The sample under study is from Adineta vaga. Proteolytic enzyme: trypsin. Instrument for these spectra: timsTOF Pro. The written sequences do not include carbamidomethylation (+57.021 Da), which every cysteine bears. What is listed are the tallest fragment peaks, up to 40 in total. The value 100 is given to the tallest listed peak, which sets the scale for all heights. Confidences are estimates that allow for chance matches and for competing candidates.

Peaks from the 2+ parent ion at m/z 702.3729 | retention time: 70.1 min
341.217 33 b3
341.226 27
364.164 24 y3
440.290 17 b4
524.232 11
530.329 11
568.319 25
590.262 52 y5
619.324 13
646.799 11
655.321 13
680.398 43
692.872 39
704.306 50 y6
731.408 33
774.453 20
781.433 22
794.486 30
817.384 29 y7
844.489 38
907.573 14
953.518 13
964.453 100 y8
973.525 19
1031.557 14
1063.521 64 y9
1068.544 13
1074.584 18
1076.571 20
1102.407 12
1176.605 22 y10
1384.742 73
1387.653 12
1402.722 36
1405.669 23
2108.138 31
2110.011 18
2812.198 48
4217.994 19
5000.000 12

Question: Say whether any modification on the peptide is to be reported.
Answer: The answer is no.

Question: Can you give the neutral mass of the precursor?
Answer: 1402.731 Da; that is (m/z − 1.00728) times 2.

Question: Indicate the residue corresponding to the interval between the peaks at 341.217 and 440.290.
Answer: For a gap of 99.073, the match is valine (V), with residue mass 99.068.

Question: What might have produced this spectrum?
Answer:
1. NLLVFINPECGK - 99%

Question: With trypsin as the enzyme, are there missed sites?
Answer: Zero.

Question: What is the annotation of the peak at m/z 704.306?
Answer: Ion: y6. m/z: 704.306. Corresponds to the last 6 residues (NPECGK), charge 1+.

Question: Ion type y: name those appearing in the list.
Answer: y3, y5, y6, y7, y8, y9 and y10.

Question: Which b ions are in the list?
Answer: b3 and b4.